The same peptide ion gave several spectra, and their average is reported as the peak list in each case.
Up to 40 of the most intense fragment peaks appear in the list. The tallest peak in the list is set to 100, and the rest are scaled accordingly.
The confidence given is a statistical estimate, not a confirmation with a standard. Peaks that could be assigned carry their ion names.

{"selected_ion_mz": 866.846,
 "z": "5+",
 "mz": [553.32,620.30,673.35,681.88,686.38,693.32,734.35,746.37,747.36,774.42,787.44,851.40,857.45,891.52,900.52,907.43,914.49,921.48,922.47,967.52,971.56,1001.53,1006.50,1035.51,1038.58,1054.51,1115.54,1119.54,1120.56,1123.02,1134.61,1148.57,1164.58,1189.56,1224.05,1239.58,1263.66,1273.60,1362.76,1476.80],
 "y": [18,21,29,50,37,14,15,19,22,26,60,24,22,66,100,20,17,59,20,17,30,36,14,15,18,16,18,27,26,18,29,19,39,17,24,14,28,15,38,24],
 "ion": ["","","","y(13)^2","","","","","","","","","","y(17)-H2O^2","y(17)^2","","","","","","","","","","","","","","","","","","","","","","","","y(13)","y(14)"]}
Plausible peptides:
* LTVEDLTGGN[Deamidated]FTITN[Deamidated]GGVFGSLM[Oxidation]STPIINPPQSAILGMHAIK: low

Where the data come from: Biological source: Escherichia coli. Tandem mass spectra were obtained by HCD.